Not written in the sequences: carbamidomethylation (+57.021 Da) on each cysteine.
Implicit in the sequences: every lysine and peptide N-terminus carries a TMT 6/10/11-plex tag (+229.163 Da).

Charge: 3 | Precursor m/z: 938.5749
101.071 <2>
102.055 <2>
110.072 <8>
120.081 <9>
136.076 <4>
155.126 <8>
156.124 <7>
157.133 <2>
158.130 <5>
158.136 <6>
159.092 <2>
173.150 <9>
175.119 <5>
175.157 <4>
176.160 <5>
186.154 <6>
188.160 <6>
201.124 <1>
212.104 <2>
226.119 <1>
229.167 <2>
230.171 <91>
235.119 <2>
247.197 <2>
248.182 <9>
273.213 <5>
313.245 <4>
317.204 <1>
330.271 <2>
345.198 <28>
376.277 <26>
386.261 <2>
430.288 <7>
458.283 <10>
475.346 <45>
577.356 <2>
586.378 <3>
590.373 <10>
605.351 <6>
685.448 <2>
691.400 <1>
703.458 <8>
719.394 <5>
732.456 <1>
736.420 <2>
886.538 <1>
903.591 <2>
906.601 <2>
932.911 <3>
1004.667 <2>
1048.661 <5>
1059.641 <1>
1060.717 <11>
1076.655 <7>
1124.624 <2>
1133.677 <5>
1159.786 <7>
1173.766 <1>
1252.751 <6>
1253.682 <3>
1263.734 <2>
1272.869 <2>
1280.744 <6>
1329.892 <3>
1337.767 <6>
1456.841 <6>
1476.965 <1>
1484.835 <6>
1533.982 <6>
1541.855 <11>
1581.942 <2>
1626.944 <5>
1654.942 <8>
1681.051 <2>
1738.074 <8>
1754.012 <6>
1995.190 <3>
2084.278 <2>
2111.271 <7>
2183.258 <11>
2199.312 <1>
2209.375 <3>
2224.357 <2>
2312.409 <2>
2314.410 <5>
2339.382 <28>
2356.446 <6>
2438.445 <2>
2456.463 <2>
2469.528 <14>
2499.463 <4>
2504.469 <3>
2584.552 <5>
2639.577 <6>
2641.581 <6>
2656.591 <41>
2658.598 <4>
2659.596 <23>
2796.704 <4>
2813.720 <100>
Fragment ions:
y1 +K: 376.28
y2 +V: 475.35
y3 +D: 590.37
y4 +L: 703.46
y5 +K: 1060.72
y6 +V: 1159.79
y7 +L: 1272.87
y8 +G: 1329.89
y9 +F: 1476.97
y10 +G: 1533.98
y11 +F: 1681.05
y12 +G: 1738.07
y14 +NK: 2209.38
y15 +F: 2356.45
y16 +I: 2469.53
b1 +D: 345.20
b2 +I: 458.28
b3 +F: 605.35
b4 +N: 719.39
b5 +K: 1076.66
b6 +G: 1133.68
b7 +F: 1280.74
b8 +G: 1337.77
b9 +F: 1484.84
b10 +G: 1541.86
b11 +L: 1654.94
b12 +V: 1754.01
b13 +K: 2111.27
b14 +L: 2224.36
b15 +D: 2339.38
b16 +V: 2438.45
y4-H2O: 685.45
a1: 317.20
a2: 430.29
a3: 577.36
a4: 691.40
a5: 1048.66
a7: 1252.75
a9: 1456.84
a11: 1626.94
precursor-NH3 3+: 932.91
precursor: 2813.72
internal-KLD: 586.38
imm F: 120.08
intact tag: 230.17
Likeliest peptide: DIFNKGFGFGLVKLDVK
Confidence: 99%
Modified residues: only the fixed ones
Theoretical neutral mass: 2812.7026 Da
Mass error: +0.1 ppm
Share of listed intensity explained: 68%
Cleavages seen: 16 of 16
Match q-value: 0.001
Precursor neutral mass: 2812.703 Da
Order not shown by the fragments: none

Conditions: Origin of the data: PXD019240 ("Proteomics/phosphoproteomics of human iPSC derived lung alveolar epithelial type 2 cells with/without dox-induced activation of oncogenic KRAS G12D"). Taxonomy: Homo sapiens. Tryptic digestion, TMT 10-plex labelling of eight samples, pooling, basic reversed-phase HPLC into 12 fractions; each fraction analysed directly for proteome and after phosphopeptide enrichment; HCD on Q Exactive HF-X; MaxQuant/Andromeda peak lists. Experimental condition: strain: iPSC line with NKX2-1 GFP and SFTPC tdTomato reporters; material: iPSC-derived alveolar epithelial type 2 cells; genotype: doxycycline-inducible KRAS G12D in AAVS1; extract: whole proteome; tmt mix: doxycycline vs vehicle. The digestion used trypsin. The mass spectrometer was Q Exactive HF-X. These are deconvoluted peaks, so an ion of higher charge, the precursor included, can appear at its 1+ m/z.